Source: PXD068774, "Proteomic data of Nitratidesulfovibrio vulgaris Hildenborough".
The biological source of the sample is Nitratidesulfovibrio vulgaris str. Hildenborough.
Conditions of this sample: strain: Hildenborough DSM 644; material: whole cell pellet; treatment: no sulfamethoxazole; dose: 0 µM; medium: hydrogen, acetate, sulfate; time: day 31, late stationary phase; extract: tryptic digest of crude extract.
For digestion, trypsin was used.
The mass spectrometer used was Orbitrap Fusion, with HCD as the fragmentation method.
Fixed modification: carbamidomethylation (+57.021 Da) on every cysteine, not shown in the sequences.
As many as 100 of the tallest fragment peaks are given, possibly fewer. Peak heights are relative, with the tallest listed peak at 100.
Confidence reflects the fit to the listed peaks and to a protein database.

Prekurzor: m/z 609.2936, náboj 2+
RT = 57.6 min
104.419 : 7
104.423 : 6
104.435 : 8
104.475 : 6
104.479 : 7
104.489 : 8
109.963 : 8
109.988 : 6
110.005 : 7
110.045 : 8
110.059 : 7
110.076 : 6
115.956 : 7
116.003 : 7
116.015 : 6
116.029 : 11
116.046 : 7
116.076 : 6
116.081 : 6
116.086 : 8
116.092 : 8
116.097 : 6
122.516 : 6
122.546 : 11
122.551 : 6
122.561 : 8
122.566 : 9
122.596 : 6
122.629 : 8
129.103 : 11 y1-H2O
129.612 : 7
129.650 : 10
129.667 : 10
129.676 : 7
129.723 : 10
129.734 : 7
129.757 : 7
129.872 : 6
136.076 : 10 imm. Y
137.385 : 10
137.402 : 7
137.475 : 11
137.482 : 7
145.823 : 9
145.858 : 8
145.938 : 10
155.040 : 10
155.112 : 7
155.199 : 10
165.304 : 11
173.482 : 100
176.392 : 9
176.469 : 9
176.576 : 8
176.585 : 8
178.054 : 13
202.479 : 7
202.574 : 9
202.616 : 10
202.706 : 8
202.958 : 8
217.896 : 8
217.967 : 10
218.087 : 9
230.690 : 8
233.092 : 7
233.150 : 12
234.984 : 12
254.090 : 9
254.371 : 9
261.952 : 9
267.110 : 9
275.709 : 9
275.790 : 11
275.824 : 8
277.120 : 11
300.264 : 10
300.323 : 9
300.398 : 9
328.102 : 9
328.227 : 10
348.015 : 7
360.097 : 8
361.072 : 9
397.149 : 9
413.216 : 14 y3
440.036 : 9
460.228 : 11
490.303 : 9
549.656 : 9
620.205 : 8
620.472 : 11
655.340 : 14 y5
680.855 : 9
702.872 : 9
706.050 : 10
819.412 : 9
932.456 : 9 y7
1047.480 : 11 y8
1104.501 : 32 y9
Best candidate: LGDNYLEHEK - probable
PTMs: none; Formula: C53H80N14O19; Theoretical neutral mass: 1216.5724 Da; Explained intensity: 10%; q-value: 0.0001; From protein: Menaquinone reductase, iron-sulfur cluster-binding subunit (qrcC, Q72E85); Organism: Nitratidesulfovibrio vulgaris; Measured neutral mass: 1216.573 Da